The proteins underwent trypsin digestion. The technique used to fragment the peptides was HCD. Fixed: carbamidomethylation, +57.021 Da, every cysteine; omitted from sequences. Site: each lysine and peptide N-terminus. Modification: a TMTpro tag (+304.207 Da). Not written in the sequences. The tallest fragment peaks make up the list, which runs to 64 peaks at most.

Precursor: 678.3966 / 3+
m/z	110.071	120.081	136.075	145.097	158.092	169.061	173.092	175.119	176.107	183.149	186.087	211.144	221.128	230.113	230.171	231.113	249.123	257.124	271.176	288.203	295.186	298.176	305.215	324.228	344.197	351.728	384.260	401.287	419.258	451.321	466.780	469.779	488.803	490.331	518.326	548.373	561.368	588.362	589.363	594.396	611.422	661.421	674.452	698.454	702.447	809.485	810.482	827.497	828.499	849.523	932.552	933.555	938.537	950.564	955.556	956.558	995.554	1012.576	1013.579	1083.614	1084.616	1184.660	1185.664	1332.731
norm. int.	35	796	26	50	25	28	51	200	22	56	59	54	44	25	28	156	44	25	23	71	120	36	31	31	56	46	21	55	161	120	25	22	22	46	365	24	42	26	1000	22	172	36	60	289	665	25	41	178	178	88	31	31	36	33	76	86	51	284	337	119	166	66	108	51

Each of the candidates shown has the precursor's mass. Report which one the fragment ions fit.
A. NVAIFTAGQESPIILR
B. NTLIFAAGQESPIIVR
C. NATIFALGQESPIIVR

Result: A, NVAIFTAGQESPIILR. Matched b and y fragment ions: 15 for A, 2 for B and 2 for C.

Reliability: 0.99
Peak assignments: 120.08 imm F; 145.10 int(TA-CO); 158.09 y1-NH3; 173.09 int(TA); 175.12 y1; 183.15 int(PI-CO); 186.09 int(GQ); 211.14 int(PI); 221.13 int(FT-CO); 230.11 int(TAG); 231.11 int(FT-H2O); 249.12 int(FT); 257.12 int(AGQ); 271.18 y2-NH3; 288.20 y2; 298.18 int(SPI); 305.22 tag ion; 324.23 int(PII); 384.26 y3-NH3; 401.29 y3; 419.26 b1; 490.33 a2; 518.33 b2; 561.37 a3; 589.36 b3; 594.40 y5-NH3; 611.42 y5; 674.45 a4; 698.45 y6; 702.45 b4; 809.49 y7-H2O; 827.50 y7; 828.50 y7 isotope; 932.55 b6-H2O; 933.56 b6-H2O isotope; 938.54 y8-NH3; 950.56 b6; 955.56 y8; 956.56 y8 isotope; 995.55 y9-NH3; 1012.58 y9; 1013.58 y9 isotope; 1083.61 y10; 1184.66 y11